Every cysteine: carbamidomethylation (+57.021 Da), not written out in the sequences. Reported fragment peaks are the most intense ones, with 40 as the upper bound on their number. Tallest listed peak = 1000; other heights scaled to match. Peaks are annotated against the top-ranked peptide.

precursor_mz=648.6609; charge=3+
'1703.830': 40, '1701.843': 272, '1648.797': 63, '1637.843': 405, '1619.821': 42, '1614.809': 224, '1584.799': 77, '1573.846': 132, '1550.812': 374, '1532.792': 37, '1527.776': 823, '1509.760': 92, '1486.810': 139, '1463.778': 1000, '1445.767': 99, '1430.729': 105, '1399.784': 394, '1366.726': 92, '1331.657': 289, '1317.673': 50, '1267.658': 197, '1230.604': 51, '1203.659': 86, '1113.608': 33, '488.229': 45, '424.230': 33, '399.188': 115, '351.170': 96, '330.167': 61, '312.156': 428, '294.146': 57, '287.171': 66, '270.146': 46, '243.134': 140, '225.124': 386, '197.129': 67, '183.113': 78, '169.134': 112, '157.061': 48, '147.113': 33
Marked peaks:
y1: 147.11
int(PV-CO): 169.13
int(PV): 197.13
b2-H2O: 225.12
b2: 243.13
y3-CH4SO: 287.17
y2: 294.15
b3-H2O: 312.16
b3: 330.17
y3: 351.17
b4-H2O: 399.19
y4-CH4SO: 424.23
y4: 488.23
y10: 1230.60
y11-CH4SO: 1267.66
y11: 1331.66
y12-CH4SO: 1366.73
y12: 1430.73
y13-CH4SO: 1463.78
y13-H2O: 1509.76
y13: 1527.78
y14-CH4SO: 1550.81
y14: 1614.81
y15-CH4SO: 1637.84
y15: 1701.84
Interpretation: (+42.01)-SLSSPVTTM(+15.99)RPQLHGM(+15.99)K, probability 99%
Mods: acetylation on the N-terminus, oxidation on M9 and oxidation on M16; Elemental formula: C81H138N24O27S2; Calculated mass: 1942.9605 Da; Explained intensity: 80%; Cleavages seen: 10 of 16; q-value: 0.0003; Neutral mass: 1942.961 Da; Residues the ladder does not order: S1-L2, T8-L13

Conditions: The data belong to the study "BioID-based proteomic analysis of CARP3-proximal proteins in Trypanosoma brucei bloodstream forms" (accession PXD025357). The sample was taken from Trypanosoma brucei. Sample conditions: material: cells; time: bloodstream form. The digest was prepared with trypsin. Mass spectrometer: Q Exactive. These are deconvoluted peaks, so an ion of higher charge, the precursor included, can appear at its 1+ m/z.